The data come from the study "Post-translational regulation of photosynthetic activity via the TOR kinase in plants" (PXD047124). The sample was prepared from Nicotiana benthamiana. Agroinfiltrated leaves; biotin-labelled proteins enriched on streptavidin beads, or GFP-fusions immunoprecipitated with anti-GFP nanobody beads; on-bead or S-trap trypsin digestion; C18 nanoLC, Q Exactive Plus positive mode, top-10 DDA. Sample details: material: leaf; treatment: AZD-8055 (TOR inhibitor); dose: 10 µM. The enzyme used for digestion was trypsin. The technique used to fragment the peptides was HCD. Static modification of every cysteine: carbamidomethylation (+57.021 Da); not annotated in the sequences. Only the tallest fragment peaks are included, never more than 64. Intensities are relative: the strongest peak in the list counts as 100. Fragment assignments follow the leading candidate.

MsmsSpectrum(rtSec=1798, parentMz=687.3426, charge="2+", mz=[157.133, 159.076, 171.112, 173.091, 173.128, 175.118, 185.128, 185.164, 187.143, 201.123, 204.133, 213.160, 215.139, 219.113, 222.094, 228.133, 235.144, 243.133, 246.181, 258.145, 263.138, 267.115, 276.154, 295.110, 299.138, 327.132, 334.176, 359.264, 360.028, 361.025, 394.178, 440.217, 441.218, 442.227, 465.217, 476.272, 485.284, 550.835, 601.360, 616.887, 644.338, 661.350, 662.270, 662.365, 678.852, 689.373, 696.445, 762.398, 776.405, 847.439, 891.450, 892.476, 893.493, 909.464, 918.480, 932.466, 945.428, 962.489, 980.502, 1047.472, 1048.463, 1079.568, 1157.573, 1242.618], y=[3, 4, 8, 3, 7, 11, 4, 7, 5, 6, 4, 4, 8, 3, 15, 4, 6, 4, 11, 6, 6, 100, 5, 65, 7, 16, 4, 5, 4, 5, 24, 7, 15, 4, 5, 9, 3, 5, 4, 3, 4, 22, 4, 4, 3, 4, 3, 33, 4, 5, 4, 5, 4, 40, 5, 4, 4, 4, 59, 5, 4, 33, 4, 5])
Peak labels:
| m/z | ion |
|---|---|
| 159.076 | int TG |
| 171.112 | int VA |
| 173.128 | int SI-CO |
| 201.123 | int SI |
| 215.139 | int IE-CO |
| 219.113 | int AF |
| 235.144 | int YV-CO |
| 243.133 | int IE |
| 258.145 | y2-H2O |
| 263.138 | int YV |
| 267.115 | a2 |
| 276.154 | y2 |
| 295.110 | b2 |
| 334.176 | int YVA |
| 394.178 | b3 |
| 465.217 | b4 |
| 476.272 | y4 |
| 661.350 | y6 |
| 762.398 | y7 |
| 891.450 | y8-H2O |
| 909.464 | y8 |
| 962.489 | y9-H2O |
| 980.502 | y9 |
| 1079.568 | y10 |
Interpretation: MYVAFTGQSIEK, probability 0.99
Modifications: none; Theoretical neutral mass: 1372.6697 Da; Precursor mass error: +0.7 ppm; Matched intensity: 68%; Measured neutral mass: 1372.671 Da